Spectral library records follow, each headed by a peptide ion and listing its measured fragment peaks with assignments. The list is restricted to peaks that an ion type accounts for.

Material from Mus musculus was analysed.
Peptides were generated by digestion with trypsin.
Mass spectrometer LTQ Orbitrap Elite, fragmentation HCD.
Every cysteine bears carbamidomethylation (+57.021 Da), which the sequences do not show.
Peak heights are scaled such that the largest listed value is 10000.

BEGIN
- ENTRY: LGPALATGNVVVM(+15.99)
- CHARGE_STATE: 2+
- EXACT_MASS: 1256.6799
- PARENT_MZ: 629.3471
(143.118, 1738) [a2] (166.053, 10000) [y1] (201.123, 2141) [y2-CH4SO] (226.119, 1429) [int(GPA)] (265.122, 7646) [y2]
(268.166, 981) [b3] (339.205, 1244) [b4] (795.438, 881) [b9] (894.510, 1293) [b10]
END
Chance of being right: 0.99

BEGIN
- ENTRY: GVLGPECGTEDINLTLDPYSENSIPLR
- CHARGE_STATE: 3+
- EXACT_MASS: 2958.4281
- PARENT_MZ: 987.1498
(136.075, 814) [Y immonium] (175.119, 1353) [y1] (201.122, 793) [int(SI)] (217.081, 806) [int(SE)] (227.102, 654) [int(PE)]
(228.133, 782) [int(IN)] (233.128, 1271) [int(PY-CO)] (261.122, 578) [int(PY)] (327.205, 596) [b4] (348.156, 851) [int(PYS)]
(368.230, 829) [y3-NH3] (385.256, 5376) [y3] (498.345, 870) [y4] (585.371, 873) [y5] (699.413, 742) [y6]
(828.454, 932) [y7] (915.489, 2537) [y8] (1115.467, 1449) [b11] (1158.591, 645) [y10-NH3] (1175.605, 10000) [y10]
(1290.635, 2329) [y11] (1403.717, 942) [y12] (1504.779, 646) [y13] (1505.771, 680) [y13 13C]
END
Chance of being right: 0.99

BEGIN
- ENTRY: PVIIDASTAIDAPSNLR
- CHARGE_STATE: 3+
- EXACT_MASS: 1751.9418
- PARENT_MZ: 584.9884
(157.133, 596) [int(AI-CO)] (169.133, 1787) [a2] (175.119, 1128) [y1] (185.092, 490) [int(PS)] (185.129, 436) [int(AI)]
(197.128, 2072) [b2] (229.119, 1189) [int(ID)] (288.203, 747) [y2] (293.669, 1909) [y5++] (299.135, 434) [int(PSN)]
(300.156, 1223) [int(IDA)] (310.213, 2736) [b3] (423.296, 1133) [b4] (489.279, 1766) [y4] (520.309, 443) [b5-H2O]
(538.323, 2569) [b5] (569.307, 1000) [y5-NH3] (609.362, 1845) [b6] (640.346, 423) [y6-NH3] (657.368, 8007) [y6]
(678.376, 914) [b7-H2O] (754.383, 618) [y7-H2O] (772.396, 10000) [y7] (779.428, 1091) [b8-H2O] (868.476, 739) [b9]
(885.482, 1781) [y8] (956.521, 796) [y9]
END
Chance of being right: 0.99

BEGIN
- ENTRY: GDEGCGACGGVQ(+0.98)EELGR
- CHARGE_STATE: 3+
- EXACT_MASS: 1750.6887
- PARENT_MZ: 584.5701
(133.043, 2203) [C(cam) immonium] (173.056, 1208) [b2] (175.119, 2522) [y1] (232.140, 3441) [y2] (275.080, 1940) [int(GCG)]
(345.225, 3638) [y3] (474.268, 3082) [y4] (603.310, 5531) [y5] (714.341, 2390) [y6-H2O] (732.353, 10000) [y6]
(831.417, 1351) [y7] (888.449, 1189) [y8] (945.465, 2776) [y9]
END
Chance of being right: 0.99

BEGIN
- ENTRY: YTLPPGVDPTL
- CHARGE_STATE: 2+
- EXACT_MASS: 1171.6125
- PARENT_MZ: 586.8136
(132.101, 1448) [y1] (136.075, 1710) [Y immonium] (171.112, 1180) [int(PT-CO)] (185.092, 480) [int(DP-CO)] (199.107, 1180) [int(PT)]
(211.143, 594) [int(LP)] (213.087, 571) [int(DP)] (215.138, 797) [y2-H2O] (233.149, 1334) [y2] (237.123, 1337) [a2]
(247.107, 3872) [b2-H2O] (252.134, 547) [int(PPG)] (265.118, 1400) [b2] (296.122, 465) [int(DPT-H2O)] (312.192, 668) [y3-H2O]
(314.134, 795) [int(DPT)] (330.202, 2375) [y3] (351.203, 1643) [int(PPGV)] (360.191, 1323) [b3-H2O] (369.177, 3308) [int(PGVD)]
(445.228, 656) [y4] (466.229, 10000) [int(PPGVD)] (680.362, 636) [y7-H2O] (698.371, 868) [y7] (700.402, 580) [a7]
(728.397, 606) [b7] (777.414, 981) [y8-H2O] (795.424, 2349) [y8]
END
Chance of being right: 0.99